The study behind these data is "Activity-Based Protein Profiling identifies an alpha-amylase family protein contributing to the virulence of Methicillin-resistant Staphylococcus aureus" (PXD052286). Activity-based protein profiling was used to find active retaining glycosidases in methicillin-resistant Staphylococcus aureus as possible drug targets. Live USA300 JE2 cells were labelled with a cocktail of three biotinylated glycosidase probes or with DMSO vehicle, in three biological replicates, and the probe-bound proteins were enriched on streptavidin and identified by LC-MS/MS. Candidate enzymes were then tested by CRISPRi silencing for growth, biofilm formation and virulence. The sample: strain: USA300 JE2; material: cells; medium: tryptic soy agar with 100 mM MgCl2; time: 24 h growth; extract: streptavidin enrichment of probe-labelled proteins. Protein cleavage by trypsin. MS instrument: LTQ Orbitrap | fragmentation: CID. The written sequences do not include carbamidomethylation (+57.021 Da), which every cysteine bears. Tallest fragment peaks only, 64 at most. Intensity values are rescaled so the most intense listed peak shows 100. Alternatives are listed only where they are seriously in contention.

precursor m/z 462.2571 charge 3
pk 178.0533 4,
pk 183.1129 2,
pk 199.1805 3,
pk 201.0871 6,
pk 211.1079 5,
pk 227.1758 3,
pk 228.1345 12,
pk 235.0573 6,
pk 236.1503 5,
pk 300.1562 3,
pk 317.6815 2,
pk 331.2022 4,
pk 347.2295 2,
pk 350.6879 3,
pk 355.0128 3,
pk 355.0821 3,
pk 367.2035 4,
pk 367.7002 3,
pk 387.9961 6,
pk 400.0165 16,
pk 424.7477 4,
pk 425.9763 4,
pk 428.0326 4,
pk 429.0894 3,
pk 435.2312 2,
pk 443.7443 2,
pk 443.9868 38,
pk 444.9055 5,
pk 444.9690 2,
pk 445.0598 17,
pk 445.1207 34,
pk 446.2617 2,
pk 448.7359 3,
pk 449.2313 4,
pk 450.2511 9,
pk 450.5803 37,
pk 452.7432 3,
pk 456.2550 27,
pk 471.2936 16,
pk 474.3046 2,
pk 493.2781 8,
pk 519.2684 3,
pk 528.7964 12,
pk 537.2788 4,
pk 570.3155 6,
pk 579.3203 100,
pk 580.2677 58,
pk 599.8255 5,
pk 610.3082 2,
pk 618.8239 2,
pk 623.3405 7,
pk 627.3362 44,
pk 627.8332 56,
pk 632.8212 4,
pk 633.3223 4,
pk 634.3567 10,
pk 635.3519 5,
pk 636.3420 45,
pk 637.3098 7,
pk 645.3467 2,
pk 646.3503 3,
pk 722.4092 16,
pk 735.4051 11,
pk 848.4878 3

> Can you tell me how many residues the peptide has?
Its length is 12 residues.

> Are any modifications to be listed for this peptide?
No modification to report.

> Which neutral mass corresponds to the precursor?
A neutral mass of 1383.749 Da follows from (m/z − 1.00728) × 3.

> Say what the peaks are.
b2-NH3 = 211.11 | b2 = 228.13 | y4++ = 236.15 | y5++ = 317.68 | b7-H2O++ = 367.20 | b7-NH3++ = 367.70 | y7++ = 424.75 | b8-H2O++ = 448.74 | b8-NH3++ = 449.23 | parent-H2O+++ = 456.26 | y4 = 471.29 | y8++ = 493.28 | b5-H2O = 519.27 | y9++ = 528.80 | b5 = 537.28 | y10-H2O++ = 570.32 | y10++ = 579.32 | y11-H2O++ = 627.34 | y11-NH3++ = 627.83 | y5 = 634.36 | y11++ = 636.34 | y6 = 735.41 | y7 = 848.49

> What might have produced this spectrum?
LNTAHITYPLNK
Estimated probability: 99%
Not ruled out: none

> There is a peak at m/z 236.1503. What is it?
The ion y4++ accounts for m/z 236.1503: the last 4 residues (PLNK), charge 2+.